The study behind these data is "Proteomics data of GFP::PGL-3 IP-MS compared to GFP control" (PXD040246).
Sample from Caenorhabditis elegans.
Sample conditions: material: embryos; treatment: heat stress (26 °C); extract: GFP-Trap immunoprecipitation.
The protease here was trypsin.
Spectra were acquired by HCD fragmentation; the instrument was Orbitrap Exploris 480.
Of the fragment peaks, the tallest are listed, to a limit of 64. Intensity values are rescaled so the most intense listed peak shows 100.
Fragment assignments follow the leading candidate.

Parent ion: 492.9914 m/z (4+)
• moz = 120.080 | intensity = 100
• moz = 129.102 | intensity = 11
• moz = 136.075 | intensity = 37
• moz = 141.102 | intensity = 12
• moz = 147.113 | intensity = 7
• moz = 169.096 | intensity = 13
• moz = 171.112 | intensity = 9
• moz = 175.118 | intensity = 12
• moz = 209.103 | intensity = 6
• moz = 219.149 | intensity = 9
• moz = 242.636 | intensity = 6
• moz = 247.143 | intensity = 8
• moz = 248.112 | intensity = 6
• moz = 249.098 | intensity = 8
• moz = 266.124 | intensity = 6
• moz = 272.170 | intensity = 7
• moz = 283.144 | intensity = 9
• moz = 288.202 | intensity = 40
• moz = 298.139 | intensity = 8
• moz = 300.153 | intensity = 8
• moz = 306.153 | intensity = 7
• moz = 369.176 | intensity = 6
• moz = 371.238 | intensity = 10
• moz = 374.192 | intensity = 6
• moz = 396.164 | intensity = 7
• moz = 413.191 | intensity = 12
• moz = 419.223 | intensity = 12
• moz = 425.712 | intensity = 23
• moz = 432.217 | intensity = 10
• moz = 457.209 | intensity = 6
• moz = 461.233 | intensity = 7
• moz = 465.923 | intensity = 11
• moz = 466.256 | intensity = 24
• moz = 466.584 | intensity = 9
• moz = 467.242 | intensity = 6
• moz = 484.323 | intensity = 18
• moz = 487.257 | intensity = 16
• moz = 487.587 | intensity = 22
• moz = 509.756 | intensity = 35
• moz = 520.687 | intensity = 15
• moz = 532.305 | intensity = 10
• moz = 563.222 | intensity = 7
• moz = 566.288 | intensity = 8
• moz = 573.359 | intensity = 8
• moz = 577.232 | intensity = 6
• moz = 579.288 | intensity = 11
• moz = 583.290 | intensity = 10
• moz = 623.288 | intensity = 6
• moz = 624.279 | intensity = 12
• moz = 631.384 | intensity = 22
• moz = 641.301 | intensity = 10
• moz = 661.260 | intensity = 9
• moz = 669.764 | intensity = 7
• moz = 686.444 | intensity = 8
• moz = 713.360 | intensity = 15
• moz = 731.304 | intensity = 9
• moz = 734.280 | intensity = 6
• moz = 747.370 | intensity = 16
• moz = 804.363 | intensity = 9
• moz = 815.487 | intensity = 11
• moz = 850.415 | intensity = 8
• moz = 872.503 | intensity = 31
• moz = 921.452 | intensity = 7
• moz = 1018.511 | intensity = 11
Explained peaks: 120.080 -> F immonium, 136.075 -> Y immonium, 141.102 -> internal PA-CO, 169.096 -> internal PA, 175.118 -> y1, 209.103 -> internal AH, 219.149 -> internal FV-CO, 247.143 -> internal FV, 248.112 -> b2-H2O, 249.098 -> b2-NH3, 266.124 -> b2, 288.202 -> y2, 306.153 -> internal PAH, 396.164 -> b3-NH3, 413.191 -> b3, 425.712 -> y6++, 461.233 -> y7++, 509.756 -> y8++, 563.222 -> internal HFYD, 566.288 -> y4, 583.290 -> y9++, 623.288 -> b5-H2O, 624.279 -> b5-NH3, 641.301 -> b5, 713.360 -> y5, 804.363 -> b6, 850.415 -> y6, 921.452 -> y7, 1018.511 -> y8
Hits:
  QHFVEYFPAHFYDLR, probability 99%
Theoretical neutral mass: 1967.9319 Da; Share of listed intensity explained: 54%; Protein: ATP synthase subunit d, mitochondrial (atp-5, Q17763); Precursor neutral mass: 1967.936 Da